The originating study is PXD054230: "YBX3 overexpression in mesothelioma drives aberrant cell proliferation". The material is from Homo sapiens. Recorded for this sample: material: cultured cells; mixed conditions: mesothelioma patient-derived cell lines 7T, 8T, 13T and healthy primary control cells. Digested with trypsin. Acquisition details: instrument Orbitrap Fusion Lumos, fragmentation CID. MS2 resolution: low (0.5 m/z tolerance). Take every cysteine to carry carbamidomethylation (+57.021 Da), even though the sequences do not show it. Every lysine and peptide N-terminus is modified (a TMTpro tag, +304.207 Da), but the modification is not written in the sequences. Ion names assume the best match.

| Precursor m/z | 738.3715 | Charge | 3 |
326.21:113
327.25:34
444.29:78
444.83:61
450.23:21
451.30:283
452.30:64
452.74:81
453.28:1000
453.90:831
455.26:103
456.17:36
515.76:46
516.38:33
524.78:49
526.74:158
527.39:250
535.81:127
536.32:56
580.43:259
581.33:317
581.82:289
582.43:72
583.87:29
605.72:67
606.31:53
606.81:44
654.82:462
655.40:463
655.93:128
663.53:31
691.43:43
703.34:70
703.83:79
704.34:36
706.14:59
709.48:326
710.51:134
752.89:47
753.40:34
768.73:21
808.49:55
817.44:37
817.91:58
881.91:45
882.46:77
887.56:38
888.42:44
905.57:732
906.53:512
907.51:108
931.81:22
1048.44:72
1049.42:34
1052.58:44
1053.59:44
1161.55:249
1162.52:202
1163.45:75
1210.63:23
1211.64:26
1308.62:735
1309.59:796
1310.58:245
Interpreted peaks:
451.30 → y1
452.30 → y1 isotope
453.28 → y5²⁺
515.76 → b6-H2O²⁺
524.78 → b6²⁺
526.74 → y6²⁺
580.43 → y2
581.33 → b7²⁺
654.82 → b8²⁺
663.53 → y8²⁺
691.43 → y3-H2O
703.34 → b9²⁺
709.48 → y3
710.51 → y3 isotope
752.89 → b10²⁺
808.49 → y4
817.44 → b11²⁺
881.91 → b12²⁺
887.56 → y5-H2O
888.42 → b5
905.57 → y5
906.53 → y5 isotope
1048.44 → b6
1049.42 → b6 isotope
1052.58 → y6
1161.55 → b7
1162.52 → b7 isotope
1210.63 → b8-H3PO4
1308.62 → b8
Top hit: VDST[+79.9663]TCLFPVEEK, 45% / VDSTT[+79.9663]CLFPVEEK, 25% / VDS[+79.9663]TTCLFPVEEK, 25%
Protein: Glutamine--fructose-6-phosphate aminotransferase [isomerizing] 1 (GFPT1, Q06210) | Protein positions: 259-271 | Taxon: Homo sapiens | Observed mass: 2212.093 Da